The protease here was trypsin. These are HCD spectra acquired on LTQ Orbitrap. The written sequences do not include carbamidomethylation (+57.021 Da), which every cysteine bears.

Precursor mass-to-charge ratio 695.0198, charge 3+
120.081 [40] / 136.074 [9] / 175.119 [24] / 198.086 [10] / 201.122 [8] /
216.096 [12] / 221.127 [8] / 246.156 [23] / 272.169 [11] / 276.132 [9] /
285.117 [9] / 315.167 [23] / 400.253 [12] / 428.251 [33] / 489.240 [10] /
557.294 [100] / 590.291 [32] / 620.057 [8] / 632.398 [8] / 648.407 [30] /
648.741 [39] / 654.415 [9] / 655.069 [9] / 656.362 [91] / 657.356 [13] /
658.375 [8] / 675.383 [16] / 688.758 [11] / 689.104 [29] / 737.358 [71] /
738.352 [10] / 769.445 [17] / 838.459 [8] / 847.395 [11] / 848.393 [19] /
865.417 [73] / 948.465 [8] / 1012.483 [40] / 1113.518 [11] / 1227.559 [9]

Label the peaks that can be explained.
- 120.08: imm. F
- 175.12: y1
- 198.09: int(TN-H2O)
- 201.12: b2
- 216.10: int(TN)
- 246.16: y2
- 276.13: int(FQ)
- 315.17: b3
- 400.25: a4
- 428.25: b4
- 489.24: y4
- 557.29: b5
- 590.29: y5
- 656.36: b6
- 737.36: y6
- 769.45: b7
- 848.39: y7-NH3
- 865.42: y7
- 1012.48: y8

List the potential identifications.
(me2)-ATNIEVLSNTFQFTNEAR - probable, 90%

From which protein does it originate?
Cold shock domain-containing protein E1 (Csde1, Q91W50), residues 331 to 348.

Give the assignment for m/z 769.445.
m/z 769.445 is assigned as b7, that is, the first 7 residues (ATNIEVL), charge 1+.

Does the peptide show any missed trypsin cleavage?
No missed sites.

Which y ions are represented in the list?
y1, y2, y4, y5, y6, y7 and y8.